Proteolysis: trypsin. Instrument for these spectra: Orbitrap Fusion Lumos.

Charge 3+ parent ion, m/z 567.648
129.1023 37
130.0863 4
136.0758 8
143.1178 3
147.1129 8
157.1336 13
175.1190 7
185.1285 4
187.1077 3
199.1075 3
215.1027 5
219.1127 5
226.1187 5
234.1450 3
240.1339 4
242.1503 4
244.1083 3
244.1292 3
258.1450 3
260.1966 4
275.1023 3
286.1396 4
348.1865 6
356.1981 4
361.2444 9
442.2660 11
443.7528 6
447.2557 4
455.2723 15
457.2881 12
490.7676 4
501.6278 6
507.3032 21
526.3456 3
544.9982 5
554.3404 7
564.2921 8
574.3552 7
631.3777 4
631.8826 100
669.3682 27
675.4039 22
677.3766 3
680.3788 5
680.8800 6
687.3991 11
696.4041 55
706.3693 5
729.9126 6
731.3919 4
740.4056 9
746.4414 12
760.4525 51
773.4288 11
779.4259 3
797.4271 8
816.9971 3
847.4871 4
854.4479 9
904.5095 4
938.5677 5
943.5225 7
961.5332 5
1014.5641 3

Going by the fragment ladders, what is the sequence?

Precursor m/z 567.648, charge 3+, neutral mass 1699.922 Da.

The y ladder begins at 19.018 (water plus a proton) and is read from the C-terminus:
y1 147.1129: +128.0951 = K
y2 260.1966: +113.0837 = L/I
y3 361.2444: +101.0478 = T
y5 574.3552: +213.1108 = perhaps G + R, or N + V (order unknown)
y6 675.4039: +101.0487 = T
y7 746.4414: +71.0375 = A
y8 847.4871: +101.0457 = T
y9 904.5095: +57.0224 = G
y10 961.5332: +57.0237 = G
Taking the last y ion from MH+ leaves 739.40 = a gap that this step does not resolve

From a start of one proton (1.007), the b ions read from the N-terminal end:
b(n) 455.2723: +454.2650 = a gap that this step does not resolve
b(n) 554.3404: +99.0681 = V
b(n) 669.3682: +115.0278 = D
b(n) 740.4056: +71.0374 = A
b(n) 797.4271: +57.0215 = G
b(n) 854.4479: +57.0208 = G

Combined: <454.2650>VDAGGTAT<213.1108>TLK. These steps give only the mass of each gap. Read L as L or I.

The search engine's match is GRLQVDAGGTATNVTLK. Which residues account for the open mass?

454.2650: GRLQ, 454.265 by calculation
213.1108: NV, 213.111 by calculation
The peptide's calculated mass is 1699.922 Da.

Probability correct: 99%
Peak annotations: y1-H2O 129.1023; b6 669.3682; y6 675.4039; b4 455.2723; y7 746.4414; b7 740.4056; b9 854.4479; y3 361.2444; y1 147.1129; b8 797.4271; b12^2+ 564.2921; y5 574.3552; y10-H2O 943.5225; b5 554.3404; y9-H2O^2+ 443.7528; y10 961.5332; y8 847.4871; y1-NH3 130.0863; y9 904.5095; y2 260.1966; internal VDA 286.1396; a5 526.3456; y11-H2O 1014.5641